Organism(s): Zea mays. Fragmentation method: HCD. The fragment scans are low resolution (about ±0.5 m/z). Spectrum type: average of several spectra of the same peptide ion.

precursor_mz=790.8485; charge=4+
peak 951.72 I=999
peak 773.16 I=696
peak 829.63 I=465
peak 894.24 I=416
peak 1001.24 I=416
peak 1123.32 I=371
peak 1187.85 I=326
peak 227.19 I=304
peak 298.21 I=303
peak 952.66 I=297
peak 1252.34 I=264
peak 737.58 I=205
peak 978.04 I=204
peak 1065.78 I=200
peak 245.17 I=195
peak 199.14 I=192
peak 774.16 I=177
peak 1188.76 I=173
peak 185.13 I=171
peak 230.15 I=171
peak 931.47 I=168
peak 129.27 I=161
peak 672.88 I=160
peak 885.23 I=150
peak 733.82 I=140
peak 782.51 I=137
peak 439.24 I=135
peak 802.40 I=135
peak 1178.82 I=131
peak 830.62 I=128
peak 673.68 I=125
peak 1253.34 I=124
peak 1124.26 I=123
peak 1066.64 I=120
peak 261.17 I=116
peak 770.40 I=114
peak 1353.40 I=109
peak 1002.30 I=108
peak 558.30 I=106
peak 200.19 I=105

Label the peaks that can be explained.
mz,ion
951.72,y16++
773.16,y13++
829.63,y14++
894.24,y15++
1001.24,y17++
1123.32,y19++
1187.85,y20++
1252.34,y21++
737.58,y12++
978.04,y25+++
1065.78,y18++
230.15,b2
672.88,y11++
439.24,b4-NH3
261.17,y2-NH3
770.40,y6
1353.40,y23++

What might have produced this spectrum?
1) DNPEAMEEDEVDEIAEIRAPHFEESMK | secure